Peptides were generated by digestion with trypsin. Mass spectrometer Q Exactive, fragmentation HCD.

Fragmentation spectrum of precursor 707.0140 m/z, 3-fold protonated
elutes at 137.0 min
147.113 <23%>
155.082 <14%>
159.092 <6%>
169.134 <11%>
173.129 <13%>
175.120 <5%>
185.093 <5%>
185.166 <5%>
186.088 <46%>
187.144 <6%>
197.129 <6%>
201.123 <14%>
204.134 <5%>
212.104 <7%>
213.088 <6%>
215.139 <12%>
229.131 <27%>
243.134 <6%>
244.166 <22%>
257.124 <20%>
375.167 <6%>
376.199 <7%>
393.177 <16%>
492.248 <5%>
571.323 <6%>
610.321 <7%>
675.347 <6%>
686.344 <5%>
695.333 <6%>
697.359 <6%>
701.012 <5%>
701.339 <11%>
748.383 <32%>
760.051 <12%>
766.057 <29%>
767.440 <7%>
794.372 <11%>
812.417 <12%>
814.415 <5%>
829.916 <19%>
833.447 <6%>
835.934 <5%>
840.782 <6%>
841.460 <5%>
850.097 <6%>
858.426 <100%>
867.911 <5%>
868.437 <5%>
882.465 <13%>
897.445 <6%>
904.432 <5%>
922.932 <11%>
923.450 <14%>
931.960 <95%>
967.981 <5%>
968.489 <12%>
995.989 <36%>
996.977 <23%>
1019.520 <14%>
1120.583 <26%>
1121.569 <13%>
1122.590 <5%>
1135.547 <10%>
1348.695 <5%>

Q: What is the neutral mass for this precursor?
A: Multiplying (m/z − 1.00728) by 3 gives a neutral mass of 2118.020 Da.

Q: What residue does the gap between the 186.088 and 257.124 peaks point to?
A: The residue matching the gap of 71.036 is alanine (A), residue mass 71.037.

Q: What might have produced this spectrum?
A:
  GAGAFGYFEVTHDITRYSK (0.99)

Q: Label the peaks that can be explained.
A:
y1: 147.113
VT-28 internal: 173.129
b3: 186.088
IT-28 internal: 187.144
IT-18 internal: 197.129
VT internal: 201.123
IT internal: 215.139
a4: 229.131
b4: 257.124
y10^2+: 610.321
p-18^3+: 701.012
p-17^3+: 701.339
y12^2+: 748.383
y6: 767.440
y13^2+: 829.916
y14^2+: 858.426
y7: 882.465
y15-17^2+: 923.450
y15^2+: 931.960
y17^2+: 995.989
y8: 1019.520
y9: 1120.583
y11: 1348.695

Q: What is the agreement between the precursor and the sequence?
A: Against the calculated m/z of 707.0130, the error is +1.5 ppm.

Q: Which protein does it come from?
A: Catalase (Cat, P24270), residues 78 to 96 (shared; other genes: 1).